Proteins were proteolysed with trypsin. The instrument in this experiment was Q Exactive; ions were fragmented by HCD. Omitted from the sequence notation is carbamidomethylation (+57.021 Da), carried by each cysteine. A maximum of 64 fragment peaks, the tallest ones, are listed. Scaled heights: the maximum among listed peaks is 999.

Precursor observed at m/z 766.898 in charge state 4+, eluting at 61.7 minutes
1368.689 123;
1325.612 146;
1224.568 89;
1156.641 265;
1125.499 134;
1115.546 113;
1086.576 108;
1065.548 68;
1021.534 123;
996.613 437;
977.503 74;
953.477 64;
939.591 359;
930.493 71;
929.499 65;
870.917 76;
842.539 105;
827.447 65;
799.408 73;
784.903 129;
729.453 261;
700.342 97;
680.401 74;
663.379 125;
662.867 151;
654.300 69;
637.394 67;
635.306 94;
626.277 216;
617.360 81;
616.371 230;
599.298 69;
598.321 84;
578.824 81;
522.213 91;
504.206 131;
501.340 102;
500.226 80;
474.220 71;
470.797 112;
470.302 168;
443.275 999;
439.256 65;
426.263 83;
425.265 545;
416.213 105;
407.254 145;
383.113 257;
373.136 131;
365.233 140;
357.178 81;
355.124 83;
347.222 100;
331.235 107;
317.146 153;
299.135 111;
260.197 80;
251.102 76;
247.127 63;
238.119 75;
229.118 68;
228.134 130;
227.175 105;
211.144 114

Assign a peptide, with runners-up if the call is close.
TSQVTVTFHNPGVQEDPACGPLLDAVAIK
Estimated probability: 90%
Alternative assignments: none

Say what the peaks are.
y2 +IK = 260.20, y3 +A = 331.24, y5 +AV = 501.34, y6 +D = 616.37, y7 +L = 729.45, y7^2 = 365.23, y8 +L = 842.54, y9 +P = 939.59, y9^2 = 470.30, y10 +G = 996.61, y11 +C = 1156.64, y11^2 = 578.82, y13^2 +PA = 662.87, y15^2 +ED = 784.90, b3 +TSQ = 317.15, b4 +V = 416.21, b10 = 1115.55, b12^2 +PG = 635.31, b13 +V = 1368.69, b16^2 +QED = 870.92, b3-H2O = 299.14, b6-H2O = 598.32, b6-NH3 = 599.30, b7-NH3 = 700.34, int(PL) = 211.14, int(LL) = 227.18, int(QV) = 228.13, int(LD) = 229.12, int(QED-H2O) = 355.12, int(VQE) = 357.18, int(QED) = 373.14, int(PLLD) = 439.26, int(TFHN) = 500.23, int(PGVQED) = 626.28

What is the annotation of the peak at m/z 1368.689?
m/z 1368.689 = b13; the first 13 residues (TSQVTVTFHNPGV), charge 1+.